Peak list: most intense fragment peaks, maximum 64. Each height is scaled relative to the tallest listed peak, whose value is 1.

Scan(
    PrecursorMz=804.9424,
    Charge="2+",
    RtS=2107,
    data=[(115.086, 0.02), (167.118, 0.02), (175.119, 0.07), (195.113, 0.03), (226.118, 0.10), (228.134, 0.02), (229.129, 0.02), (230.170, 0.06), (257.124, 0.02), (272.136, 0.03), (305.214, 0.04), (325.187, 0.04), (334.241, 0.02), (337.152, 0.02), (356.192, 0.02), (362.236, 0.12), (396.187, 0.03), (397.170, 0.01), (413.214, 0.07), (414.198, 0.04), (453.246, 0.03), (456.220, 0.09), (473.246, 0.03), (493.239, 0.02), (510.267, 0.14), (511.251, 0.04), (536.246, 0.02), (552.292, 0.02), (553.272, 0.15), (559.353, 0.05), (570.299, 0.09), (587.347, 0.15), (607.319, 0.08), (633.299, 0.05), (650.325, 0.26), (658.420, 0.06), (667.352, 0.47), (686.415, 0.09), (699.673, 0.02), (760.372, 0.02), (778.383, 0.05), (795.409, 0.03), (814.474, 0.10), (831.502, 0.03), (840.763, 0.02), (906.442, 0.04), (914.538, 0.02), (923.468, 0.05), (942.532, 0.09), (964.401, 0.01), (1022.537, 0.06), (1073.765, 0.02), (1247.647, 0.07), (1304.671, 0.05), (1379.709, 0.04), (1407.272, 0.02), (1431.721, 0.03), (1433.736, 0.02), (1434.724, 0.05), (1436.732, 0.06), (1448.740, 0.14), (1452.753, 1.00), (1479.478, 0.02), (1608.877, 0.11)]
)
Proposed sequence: [+304.2071]-GPQVQQPPPSNR
Confidence: 99%
Mods: a TMTpro tag on the N-terminus; Calculated mass: 1607.8704 Da; Explained intensity: 57%; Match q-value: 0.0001; Residues the ladder does not order: P2-Q3, P9-N11
Peak labels:
  167.12 PP-CO internal
  175.12 y1
  195.11 PP internal
  226.12 PQ internal
  228.13 QV internal
  229.13 QQ-CO internal
  257.12 QQ internal
  272.14 y2-NH3
  305.21 whole tag
  325.19 PQV internal
  334.24 a1
  356.19 QVQ internal
  362.24 b1
  396.19 PPSN internal
  453.25 PQVQ internal
  456.22 y4-NH3
  473.25 y4
  493.24 PPPSN internal
  552.29 y5-H2O
  553.27 y5-NH3
  559.35 a3
  570.30 y5
  587.35 b3
  650.33 y6-NH3
  658.42 a4
  667.35 y6
  686.42 b4
  778.38 y7-NH3
  795.41 y7
  814.47 b5
  906.44 y8-NH3
  914.54 a6
  923.47 y8
  942.53 b6
  1022.54 y9
  1247.65 y11
  1608.88 p

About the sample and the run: The sample was obtained from Mus musculus. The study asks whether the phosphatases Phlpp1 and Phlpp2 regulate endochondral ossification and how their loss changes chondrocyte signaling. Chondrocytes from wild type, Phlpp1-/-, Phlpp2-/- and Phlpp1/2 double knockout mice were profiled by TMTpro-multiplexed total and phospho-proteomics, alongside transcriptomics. Sample conditions: material: chondrocytes; extract: total protein (unenriched); fraction: 08. The proteins had been digested by trypsin. Data were collected on Orbitrap Fusion Lumos.